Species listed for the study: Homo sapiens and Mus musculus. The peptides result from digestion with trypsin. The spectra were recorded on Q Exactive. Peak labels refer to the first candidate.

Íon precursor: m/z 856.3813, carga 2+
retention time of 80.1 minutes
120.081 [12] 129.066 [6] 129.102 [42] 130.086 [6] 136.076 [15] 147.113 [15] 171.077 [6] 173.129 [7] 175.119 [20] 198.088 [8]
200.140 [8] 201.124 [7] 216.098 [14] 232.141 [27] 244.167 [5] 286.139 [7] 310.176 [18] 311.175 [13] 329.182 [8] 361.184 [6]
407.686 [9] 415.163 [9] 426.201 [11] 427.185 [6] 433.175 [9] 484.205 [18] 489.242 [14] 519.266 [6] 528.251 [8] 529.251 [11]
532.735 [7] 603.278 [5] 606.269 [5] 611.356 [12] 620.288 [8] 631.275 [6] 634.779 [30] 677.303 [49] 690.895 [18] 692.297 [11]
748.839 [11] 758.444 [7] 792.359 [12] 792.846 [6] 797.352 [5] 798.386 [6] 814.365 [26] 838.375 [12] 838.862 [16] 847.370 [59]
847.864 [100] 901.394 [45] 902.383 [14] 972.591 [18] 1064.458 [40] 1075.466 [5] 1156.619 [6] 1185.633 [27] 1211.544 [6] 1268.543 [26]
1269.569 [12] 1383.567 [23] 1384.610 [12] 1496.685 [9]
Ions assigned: 175.119 is y1 +R, 232.141 is y2 +G, 361.184 is y3 +E, 489.242 is y5 +GA, 620.288 is y6 +M, 677.303 is y7 +G, 814.365 is y8 +H, 407.686 is y8^2, 901.394 is y9 +S, 1064.458 is y10 +Y, 532.735 is y10^2, 1211.544 is y11 +F, 606.269 is y11^2, 1268.543 is y12 +G, 634.779 is y12^2, 1383.567 is y13 +D, 692.297 is y13^2, 748.839 is y14^2 +L, 792.359 is y15^2 +S, 216.098 is b2 +QS, 329.182 is b3 +L, 198.088 is b2-18, 311.175 is b3-18, 426.201 is b4-18, 427.185 is b4-17, 484.205 is b5-17, 631.275 is b6-17, 847.370 is prec-18^2, 847.864 is prec-17^2, 129.066 is int. GA, 173.129 is int. SL-28, 201.124 is int. SL, 286.139 is int. LDG, 120.081 is immonium F, 136.076 is immonium Y
Rank 1: QSLDGFYSHGMGAEGR
Chance of being right: 99%
Modified residues: none
Chemical formula: C72H106N22O25S
Theoretical neutral mass: 1710.7420 Da
Precursor error: +3.5 ppm
Backbone bonds with an ion: 14 of 15
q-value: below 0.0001
Neutral mass: 1710.748 Da
Order taken from the database: G12-A13